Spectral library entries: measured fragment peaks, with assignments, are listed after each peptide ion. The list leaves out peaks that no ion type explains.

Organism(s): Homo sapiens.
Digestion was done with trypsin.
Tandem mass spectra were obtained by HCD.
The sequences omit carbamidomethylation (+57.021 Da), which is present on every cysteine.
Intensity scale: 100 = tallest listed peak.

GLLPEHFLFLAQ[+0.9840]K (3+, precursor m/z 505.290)
102.055|5 <imm E>
110.072|45 <imm H>
120.081|76 <imm F>
129.103|26 <y1-H2O>
130.086|13 <y1-NH3>
143.118|100 <a2>
147.113|22 <y1>
171.113|31 <b2>
185.128|15 <internal LA>
199.180|20 <internal LL-CO>
227.175|7 <internal LL>
233.165|22 <internal FL-CO>
258.145|20 <y2-H2O>
261.160|34 <internal FL>
276.156|14 <y2>
285.134|9 <internal HF>
347.193|17 <y3>
364.163|5 <internal PEH>
460.277|6 <y4>
502.783|40 <y8++>
511.230|5 <internal PEHF>
607.340|15 <y5>
615.830|40 <y10++>
624.315|7 <internal PEHFL>
672.365|6 <y11++>
720.429|16 <y6>
867.494|22 <y7>
1004.555|7 <y8>
1133.602|5 <y9>
Certainty: 90%